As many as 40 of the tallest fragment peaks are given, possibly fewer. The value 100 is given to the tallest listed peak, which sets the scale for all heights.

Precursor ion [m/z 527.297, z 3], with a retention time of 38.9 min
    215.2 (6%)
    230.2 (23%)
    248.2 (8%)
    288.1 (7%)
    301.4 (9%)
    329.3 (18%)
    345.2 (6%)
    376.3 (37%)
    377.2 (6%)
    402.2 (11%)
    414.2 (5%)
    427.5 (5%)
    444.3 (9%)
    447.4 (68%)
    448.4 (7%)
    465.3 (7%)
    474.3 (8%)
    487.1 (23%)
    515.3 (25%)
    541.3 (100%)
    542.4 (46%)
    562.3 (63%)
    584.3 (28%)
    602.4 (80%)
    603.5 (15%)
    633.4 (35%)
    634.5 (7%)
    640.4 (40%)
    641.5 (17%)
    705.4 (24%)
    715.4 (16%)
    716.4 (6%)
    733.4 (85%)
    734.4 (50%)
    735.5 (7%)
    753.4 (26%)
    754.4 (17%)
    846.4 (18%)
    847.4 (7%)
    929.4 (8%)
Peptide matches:
#1 [+229.1629]-DGISMLTADAK[+229.1629] [99%]
Molecular formula: C62[13C]8H120N14[15N]2O22S
Backbone bonds with an ion: 10 of 10
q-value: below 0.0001
From protein: Junctional adhesion molecule A (F11r, O88792)
Location: 168-178
Residues the ladder does not order: none
Interpreted peaks: y1 +K[+229.1629] = 376.3 | y2 +A = 447.4 | y3 +D = 562.3 | y4 +A = 633.4 | b1 +[+229.1629]-D = 345.2 | b2 +G = 402.2 | b3 +I = 515.3 | b4 +S = 602.4 | b5 +M = 733.4 | b6 +L = 846.4 | b7^2+ +T = 474.3 | b4-H2O = 584.3 | b5-H2O = 715.4 | b7-H2O = 929.4 | b7-H2O^2+ = 465.3 | y1 isotope = 377.2 | y2 isotope = 448.4 | b4 isotope = 603.5 | y4 isotope = 634.5

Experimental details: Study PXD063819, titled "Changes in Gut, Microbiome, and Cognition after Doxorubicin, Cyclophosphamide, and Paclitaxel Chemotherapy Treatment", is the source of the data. Derived from Mus musculus. Mice were treated with chemotherapy (doxorubicin, cyclophosphamide and paclitaxel) to relate intestinal inflammation, gut microbiome changes and cognitive changes. Proteins were quantified in one TMT multiplex combining treated and control samples, split into basic-pH super-fractions. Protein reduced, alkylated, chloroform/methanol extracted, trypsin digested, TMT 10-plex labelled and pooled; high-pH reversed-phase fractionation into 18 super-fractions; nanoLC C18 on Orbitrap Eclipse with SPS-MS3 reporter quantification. The digesting enzyme was trypsin. Acquired on Orbitrap Eclipse. Expect fragment mass errors of up to 0.5 m/z.